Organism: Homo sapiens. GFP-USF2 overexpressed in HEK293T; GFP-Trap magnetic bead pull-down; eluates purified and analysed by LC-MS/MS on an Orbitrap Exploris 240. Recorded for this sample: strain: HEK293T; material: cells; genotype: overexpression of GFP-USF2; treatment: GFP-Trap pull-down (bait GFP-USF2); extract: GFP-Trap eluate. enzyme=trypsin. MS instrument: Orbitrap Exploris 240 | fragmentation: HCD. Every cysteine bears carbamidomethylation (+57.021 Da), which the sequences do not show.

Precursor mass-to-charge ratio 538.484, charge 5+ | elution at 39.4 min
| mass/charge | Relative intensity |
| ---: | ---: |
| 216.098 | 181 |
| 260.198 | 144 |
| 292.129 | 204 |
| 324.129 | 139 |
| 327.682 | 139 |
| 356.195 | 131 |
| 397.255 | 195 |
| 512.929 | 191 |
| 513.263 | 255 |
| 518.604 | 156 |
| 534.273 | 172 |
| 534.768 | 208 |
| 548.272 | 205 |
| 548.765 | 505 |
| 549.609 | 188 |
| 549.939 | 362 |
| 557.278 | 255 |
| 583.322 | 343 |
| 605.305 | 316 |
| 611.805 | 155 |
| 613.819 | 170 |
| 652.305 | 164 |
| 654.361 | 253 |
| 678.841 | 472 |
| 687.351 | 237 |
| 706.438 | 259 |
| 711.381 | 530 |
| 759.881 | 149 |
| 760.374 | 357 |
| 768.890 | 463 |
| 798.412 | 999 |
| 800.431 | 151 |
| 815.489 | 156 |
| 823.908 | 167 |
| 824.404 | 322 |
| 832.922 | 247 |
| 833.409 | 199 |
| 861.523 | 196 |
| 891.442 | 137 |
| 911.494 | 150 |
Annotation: internal SGA at 216.098, y2 at 260.198, internal YQ at 292.129, internal GEH at 324.129, y6²⁺ at 327.682, y7²⁺ at 356.195, y3 at 397.255, b12³⁺ at 512.929, b12³⁺ isotope at 513.263, internal ERTF at 534.273, b9-H2O²⁺ at 548.272, b9-NH3²⁺ at 548.765, b9²⁺ at 557.278, y5 at 583.322, b10-NH3²⁺ at 605.305, b10²⁺ at 613.819, y6 at 654.361, b11-NH3²⁺ at 678.841, b11²⁺ at 687.351, y7 at 711.381, b12-H2O²⁺ at 759.881, b12-NH3²⁺ at 760.374, b12²⁺ at 768.890, y8 at 798.412, b13-H2O²⁺ at 823.908, b13-NH3²⁺ at 824.404, b13²⁺ at 832.922, y9 at 911.494
Peptide call: QAKDERTFHIFYQLLSGAGEHLK [99%]
Formula: C122H186N34O35; Calculated mass: 2687.3820 Da; Protein: Myosin-10 (MYH10, P35580); Residues: 274-296; Protein's organism: Homo sapiens; Order not shown by the fragments: Q1-H9, G19-E20, L22-K23